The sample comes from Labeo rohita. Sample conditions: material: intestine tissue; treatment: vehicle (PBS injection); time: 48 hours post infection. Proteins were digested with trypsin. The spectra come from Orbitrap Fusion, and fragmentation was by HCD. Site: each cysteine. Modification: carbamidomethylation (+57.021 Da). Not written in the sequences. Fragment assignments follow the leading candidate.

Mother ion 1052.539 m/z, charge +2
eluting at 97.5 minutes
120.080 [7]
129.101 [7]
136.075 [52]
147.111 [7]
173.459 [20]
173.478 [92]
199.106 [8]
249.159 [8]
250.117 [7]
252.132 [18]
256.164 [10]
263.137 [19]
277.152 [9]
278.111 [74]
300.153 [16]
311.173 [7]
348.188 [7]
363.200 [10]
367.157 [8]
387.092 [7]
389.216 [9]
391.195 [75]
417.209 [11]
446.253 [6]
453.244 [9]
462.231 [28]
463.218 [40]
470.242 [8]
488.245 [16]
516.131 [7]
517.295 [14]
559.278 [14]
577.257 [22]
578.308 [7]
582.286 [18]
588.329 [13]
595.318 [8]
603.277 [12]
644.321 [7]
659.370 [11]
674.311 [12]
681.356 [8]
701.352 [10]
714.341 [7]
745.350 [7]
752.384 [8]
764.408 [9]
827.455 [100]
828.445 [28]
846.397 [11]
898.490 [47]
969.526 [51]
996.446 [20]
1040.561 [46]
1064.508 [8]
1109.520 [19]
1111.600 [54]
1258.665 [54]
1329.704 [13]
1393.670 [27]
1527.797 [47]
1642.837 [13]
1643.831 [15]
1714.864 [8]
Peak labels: {"immonium F": 120.080, "y1-H2O": 129.101, "immonium Y": 136.075, "y1": 147.111, "int(PT)": 199.106, "int(YL-CO)": 249.159, "a2": 250.117, "int(YL)": 277.152, "b2": 278.111, "int(LAD)": 300.153, "int(YLA)": 348.188, "a3": 363.200, "b3": 391.195, "int(PTAF)": 417.209, "y4": 446.253, "int(PAAAAA)": 453.244, "b4": 462.231, "int(YLAD)": 463.218, "int(PTAFA)": 488.245, "y5": 517.295, "b5": 577.257, "y6": 588.329, "y7": 659.370, "b6": 674.311, "y17++": 764.408, "y9": 827.455, "b8": 846.397, "y10": 898.490, "y11": 969.526, "y12": 1040.561, "b10": 1064.508, "y13": 1111.600, "y14": 1258.665, "y15": 1329.704, "y17": 1527.797, "y18": 1642.837, "y18 13C": 1643.831}
Potential peptides: {"(carb)-AYLADPTAFAAAAPAAAAAEVK": 0.85}
Elemental formula: C95H146N24O30
Explained intensity: 70%
Bonds covered: 17 of 21
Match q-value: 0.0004
Protein: 60S acidic ribosomal protein P0 (ROHU_005327, A0A498NCF3)
Location: 267-288
Measured neutral mass: 2103.063 Da
Residues whose order the peaks leave open: A1-Y2, P14-A15, A19-V21